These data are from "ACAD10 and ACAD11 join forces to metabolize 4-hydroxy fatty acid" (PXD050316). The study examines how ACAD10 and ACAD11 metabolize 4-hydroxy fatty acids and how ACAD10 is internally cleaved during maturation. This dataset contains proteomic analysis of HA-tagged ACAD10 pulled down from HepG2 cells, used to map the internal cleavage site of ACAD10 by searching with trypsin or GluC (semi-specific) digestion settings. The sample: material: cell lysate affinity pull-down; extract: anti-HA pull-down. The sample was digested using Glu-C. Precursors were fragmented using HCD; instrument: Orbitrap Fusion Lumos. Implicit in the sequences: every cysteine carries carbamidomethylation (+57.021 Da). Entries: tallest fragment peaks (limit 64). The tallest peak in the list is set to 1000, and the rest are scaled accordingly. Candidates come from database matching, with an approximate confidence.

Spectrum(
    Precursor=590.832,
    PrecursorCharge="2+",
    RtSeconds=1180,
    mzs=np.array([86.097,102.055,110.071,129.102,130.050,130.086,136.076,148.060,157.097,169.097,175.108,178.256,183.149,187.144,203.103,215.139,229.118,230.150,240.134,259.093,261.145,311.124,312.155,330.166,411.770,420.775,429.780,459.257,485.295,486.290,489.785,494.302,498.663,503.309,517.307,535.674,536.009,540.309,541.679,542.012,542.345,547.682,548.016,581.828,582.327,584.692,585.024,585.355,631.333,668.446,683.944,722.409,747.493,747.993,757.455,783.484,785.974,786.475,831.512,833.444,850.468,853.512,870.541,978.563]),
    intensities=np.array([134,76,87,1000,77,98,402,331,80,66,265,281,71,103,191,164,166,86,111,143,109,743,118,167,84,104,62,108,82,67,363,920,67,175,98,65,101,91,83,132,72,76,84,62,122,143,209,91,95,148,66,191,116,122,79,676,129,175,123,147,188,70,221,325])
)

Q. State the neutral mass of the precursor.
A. Evaluating 2 × (m/z − 1.00728) gives 1179.649 Da.

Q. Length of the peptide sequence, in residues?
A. 10 residues long.

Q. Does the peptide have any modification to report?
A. No.

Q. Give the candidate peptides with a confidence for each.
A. TTKQKLGIYE (prob. 99%)

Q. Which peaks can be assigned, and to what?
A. y2 (311.124), imm(Y) (136.076), y8 2+ (489.785), y1 (148.060), y8 (978.563), a2 (175.108), b8 (870.541), b2 (203.103), y6 (722.409), y7 (850.468), y7-NH3 (833.444), imm(L/I) (86.097), b4 (459.257), b9 2+ (517.307), y9 2+ (540.309), b7 (757.455), y1-H2O (130.050), imm(E) (102.055), b8-NH3 (853.512), precursor-H2O 2+ (581.828)

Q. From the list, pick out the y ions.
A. y1, y2, y6, y7, y8 and y9.

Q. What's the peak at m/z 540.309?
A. Assignment for m/z 540.309: y9 2+, i.e. the last 9 residues (TKQKLGIYE), charge 2+.

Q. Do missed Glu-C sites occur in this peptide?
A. Zero.

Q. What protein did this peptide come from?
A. Desmoplakin (DSP, P15924), residues 2267 to 2276.